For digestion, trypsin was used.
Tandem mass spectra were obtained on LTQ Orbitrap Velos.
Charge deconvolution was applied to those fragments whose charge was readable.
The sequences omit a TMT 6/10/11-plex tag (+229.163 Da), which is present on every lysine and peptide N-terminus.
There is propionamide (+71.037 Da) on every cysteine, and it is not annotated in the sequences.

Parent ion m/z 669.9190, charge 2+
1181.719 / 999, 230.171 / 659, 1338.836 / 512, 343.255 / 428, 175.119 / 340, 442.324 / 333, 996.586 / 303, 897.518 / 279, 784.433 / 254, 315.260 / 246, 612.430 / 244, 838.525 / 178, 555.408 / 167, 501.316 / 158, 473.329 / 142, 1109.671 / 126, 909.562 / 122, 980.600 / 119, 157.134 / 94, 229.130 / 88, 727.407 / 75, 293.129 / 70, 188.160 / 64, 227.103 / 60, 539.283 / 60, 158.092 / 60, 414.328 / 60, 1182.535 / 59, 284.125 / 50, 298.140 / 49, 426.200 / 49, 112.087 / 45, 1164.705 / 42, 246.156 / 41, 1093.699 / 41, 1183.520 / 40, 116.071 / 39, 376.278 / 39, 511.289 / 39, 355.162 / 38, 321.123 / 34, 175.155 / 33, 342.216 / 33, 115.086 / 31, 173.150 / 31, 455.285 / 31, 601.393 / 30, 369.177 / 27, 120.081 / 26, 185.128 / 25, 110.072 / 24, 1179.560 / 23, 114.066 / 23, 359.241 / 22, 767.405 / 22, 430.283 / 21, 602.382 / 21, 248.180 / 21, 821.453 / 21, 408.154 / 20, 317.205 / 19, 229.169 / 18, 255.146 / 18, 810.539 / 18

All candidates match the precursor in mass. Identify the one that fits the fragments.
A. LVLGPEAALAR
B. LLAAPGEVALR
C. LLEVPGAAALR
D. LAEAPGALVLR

A
In terms of matched b and y ions, the counts are 15 for A, 6 for B, 10 for C and 4 for D.

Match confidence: 99%
Marked peaks:
175.119: y1
246.156: y2
359.241: y3
501.316: y5
727.407: y7
784.433: y8
897.518: y9
996.586: y10
343.255: b1
442.324: b2
555.408: b3
612.430: b4
838.525: b6
909.562: b7
980.600: b8
158.092: y1-NH3
229.130: y2-NH3
342.216: y3-NH3
767.405: y8-NH3
315.260: a1
414.328: a2
1338.836: parent
157.134: AL-CO internal
185.128: AL internal
227.103: PE internal
284.125: GPE internal
298.140: PEA internal
355.162: GPEA internal
369.177: PEAA internal
112.087: R-NH3 immonium
230.171: intact tag